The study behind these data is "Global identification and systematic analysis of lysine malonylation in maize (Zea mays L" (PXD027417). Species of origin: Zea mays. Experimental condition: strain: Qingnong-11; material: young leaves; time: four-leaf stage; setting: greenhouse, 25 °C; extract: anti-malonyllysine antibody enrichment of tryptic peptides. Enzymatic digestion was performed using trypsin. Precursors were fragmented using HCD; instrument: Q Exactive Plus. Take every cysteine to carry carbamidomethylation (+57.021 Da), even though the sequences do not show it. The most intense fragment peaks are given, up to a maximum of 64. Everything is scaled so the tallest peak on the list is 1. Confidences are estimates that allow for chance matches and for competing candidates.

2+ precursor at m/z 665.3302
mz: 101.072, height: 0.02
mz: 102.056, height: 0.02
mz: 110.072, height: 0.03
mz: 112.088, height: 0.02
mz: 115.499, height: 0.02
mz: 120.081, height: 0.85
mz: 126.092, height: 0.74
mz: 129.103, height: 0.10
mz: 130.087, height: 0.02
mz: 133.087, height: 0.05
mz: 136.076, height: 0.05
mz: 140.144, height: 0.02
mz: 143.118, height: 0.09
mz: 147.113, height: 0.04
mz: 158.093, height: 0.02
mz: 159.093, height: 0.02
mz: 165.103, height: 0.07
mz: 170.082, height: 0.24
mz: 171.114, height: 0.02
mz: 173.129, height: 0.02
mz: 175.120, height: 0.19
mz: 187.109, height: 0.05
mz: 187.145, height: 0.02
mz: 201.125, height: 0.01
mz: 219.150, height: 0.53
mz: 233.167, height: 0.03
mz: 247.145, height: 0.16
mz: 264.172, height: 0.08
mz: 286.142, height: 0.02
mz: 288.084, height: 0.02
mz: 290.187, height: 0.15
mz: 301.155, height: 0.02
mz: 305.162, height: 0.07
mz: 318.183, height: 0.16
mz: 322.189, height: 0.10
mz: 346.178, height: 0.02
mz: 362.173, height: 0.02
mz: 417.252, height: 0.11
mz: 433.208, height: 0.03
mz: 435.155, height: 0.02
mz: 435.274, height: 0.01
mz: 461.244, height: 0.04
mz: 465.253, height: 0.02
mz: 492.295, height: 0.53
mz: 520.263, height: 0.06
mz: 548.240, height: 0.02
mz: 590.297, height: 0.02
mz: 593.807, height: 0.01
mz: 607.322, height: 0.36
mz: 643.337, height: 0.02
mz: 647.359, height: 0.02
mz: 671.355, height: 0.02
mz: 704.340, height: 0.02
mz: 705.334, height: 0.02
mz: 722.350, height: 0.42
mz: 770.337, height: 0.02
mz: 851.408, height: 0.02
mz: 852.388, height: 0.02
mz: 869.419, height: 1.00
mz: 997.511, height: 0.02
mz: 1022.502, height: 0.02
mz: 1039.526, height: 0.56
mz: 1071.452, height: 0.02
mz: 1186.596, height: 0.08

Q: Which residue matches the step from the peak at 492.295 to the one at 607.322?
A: They sit 115.027 apart, and that matches aspartate (D) (residue mass 115.027).

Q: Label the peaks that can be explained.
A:
y7 869.42
imm. F 120.08
a2 219.15
y4 492.30
y6 722.35
y5 607.32
y1 175.12
int(GIF) 318.18
b2 247.15
y2 322.19
int(GI-28) 143.12
y2-17 305.16
b3 461.24
int(DGIF) 433.21
y1-17 158.09
y7-17 852.39
b5^2 362.17
y7-18 851.41
int(FDDG) 435.16
imm. R-17 112.09
b5-18 705.33
y6-18 704.34
int(GI) 171.11
int(DDG) 288.08
int(DGI) 286.14
b4-18 590.30
y3 435.27

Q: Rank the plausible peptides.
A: VFK[Malonyl]FDDGIFR (prob. 0.99)

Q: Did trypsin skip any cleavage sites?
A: No missed sites.

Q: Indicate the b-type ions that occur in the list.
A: b2, b3 and b5.

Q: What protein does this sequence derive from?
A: Natterin-4 (NATT4_0, A0A3L6G3Z7), residues 342 to 351; the same sequence is also encoded elsewhere (other genes: 4).